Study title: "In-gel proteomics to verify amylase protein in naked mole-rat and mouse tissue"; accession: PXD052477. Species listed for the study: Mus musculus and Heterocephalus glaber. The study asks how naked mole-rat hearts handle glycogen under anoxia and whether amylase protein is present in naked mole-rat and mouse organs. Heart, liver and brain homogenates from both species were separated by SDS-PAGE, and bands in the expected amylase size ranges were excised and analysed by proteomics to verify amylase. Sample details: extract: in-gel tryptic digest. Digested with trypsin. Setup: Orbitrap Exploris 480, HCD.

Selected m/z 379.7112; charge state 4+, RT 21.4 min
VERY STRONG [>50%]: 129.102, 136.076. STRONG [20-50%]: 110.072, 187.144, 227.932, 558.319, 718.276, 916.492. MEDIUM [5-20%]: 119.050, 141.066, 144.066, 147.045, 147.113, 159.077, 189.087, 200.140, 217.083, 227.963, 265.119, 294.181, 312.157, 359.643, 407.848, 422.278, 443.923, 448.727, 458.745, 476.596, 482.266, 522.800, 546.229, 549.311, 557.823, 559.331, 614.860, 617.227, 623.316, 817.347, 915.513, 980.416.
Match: ADTIAKN(deam)ELHKFK
P(correct): 95%
Competing matches: none
PTMs: deamidation on N7; Theoretical neutral mass: 1514.8093 Da; Mass error: +4.2 ppm; Bond coverage: 10 of 12; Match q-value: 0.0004; Observed mass: 1514.816 Da; Order not fixed by the main ion series: N7-L9
Peak assignments: 129.102 -> y1-H2O, 558.319 -> y9 2+, 110.072 -> imm. H, 916.492 -> y7, 559.331 -> y4, 522.800 -> y8 2+, 294.181 -> y2, 422.278 -> y3, 482.266 -> y12 3+, 614.860 -> y10 2+, 159.077 -> a2, 147.113 -> y1, 443.923 -> y11 3+, 458.745 -> y7 2+, 549.311 -> y9-H2O 2+